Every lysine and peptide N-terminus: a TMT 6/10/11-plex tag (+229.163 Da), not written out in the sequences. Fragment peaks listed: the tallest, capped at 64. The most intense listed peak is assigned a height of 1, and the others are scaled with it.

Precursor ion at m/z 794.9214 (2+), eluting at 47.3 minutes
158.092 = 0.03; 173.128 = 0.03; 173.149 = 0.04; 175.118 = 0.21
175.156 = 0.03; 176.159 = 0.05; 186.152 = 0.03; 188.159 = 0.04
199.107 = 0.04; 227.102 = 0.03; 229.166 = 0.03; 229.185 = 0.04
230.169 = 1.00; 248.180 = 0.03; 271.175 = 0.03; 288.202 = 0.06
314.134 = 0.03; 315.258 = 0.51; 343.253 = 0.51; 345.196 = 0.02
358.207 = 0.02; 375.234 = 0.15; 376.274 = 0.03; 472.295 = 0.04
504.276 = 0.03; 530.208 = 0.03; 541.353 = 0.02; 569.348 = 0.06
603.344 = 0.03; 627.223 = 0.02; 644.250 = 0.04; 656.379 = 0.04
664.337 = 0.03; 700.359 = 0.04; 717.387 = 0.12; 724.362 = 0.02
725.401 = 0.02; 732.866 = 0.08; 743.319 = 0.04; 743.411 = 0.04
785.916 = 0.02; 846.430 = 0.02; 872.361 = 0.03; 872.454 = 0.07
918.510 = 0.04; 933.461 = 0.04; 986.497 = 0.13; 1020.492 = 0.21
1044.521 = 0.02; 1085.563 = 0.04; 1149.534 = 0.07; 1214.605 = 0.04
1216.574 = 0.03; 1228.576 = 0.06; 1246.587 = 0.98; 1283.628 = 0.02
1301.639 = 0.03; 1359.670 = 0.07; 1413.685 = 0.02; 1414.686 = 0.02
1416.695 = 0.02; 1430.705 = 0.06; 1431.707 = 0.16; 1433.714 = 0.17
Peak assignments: y1-NH3 (158.092); y1 (175.118); internal PE-CO (199.107); internal PE (227.102); cleaved tag (230.169); y2-NH3 (271.175); y2 (288.202); internal PES (314.134); a1 (315.258); b1 (343.253); y3-NH3 (358.207); y3 (375.234); y4 (504.276); internal PESSE (530.208); a3 (541.353); b3 (569.348); y5 (603.344); internal PESSEN (644.250); b4 (656.379); y6-NH3 (700.359); y6 (717.387); b5-H2O (725.401); b5 (743.411); p-H2O(2+) (785.916); y7 (846.430); b6 (872.454); y8 (933.461); b7 (986.497); y9 (1020.492); b8 (1085.563); y10 (1149.534); b9 (1214.605); y11-H2O (1228.576); y11 (1246.587); b10-H2O (1283.628); b10 (1301.639)
Sequences that fit:
- LPESSENVESIR: secure
Elemental formula: C64[13C]4H114N17[15N]O25
Monoisotopic mass: 1587.8307 Da
Error: -1.5 ppm

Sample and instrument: The sample was taken from Drosophila melanogaster. Conditions of this sample: run type: fraction series; strain: w1118; material: thorax (skeletal muscle), male; mixed conditions: age 1 week and 8 weeks; fraction: 5. Protein digestion was performed with trypsin. Peptides were fragmented with HCD and the spectra were recorded on Orbitrap Fusion.